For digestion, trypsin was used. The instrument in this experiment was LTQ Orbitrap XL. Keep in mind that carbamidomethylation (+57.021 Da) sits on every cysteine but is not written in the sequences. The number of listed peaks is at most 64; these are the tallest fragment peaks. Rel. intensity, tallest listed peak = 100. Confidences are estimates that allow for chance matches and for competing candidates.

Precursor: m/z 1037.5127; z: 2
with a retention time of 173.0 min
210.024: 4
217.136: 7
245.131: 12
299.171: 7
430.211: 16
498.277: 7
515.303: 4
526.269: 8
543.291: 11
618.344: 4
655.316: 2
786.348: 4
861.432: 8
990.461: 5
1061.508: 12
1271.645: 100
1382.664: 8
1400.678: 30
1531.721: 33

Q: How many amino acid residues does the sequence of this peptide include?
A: The peptide has 18 residues.

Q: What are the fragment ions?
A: 217.136: a2 | 245.131: b2 | 299.171: internal ANL | 430.211: b4 | 515.303: a5 | 526.269: b5-NH3 | 543.291: b5 | 618.344: y5 | 786.348: b7-NH3 | 861.432: y7 | 990.461: y8 | 1061.508: y9 | 1271.645: y11 | 1382.664: y12-H2O | 1400.678: y12 | 1531.721: y13

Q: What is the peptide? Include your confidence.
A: LMANLMEPIAEQDTQIEK [0.99]

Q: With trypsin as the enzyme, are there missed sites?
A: Zero missed sites.

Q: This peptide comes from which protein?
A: Flagellar assembly protein FliH (fliH, Q88ET6), residues 109 to 126.

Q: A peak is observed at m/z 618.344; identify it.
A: The peak at m/z 618.344 belongs to y5, i.e. the last 5 residues (TQIEK), charge 1+.

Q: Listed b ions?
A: b2, b4 and b5.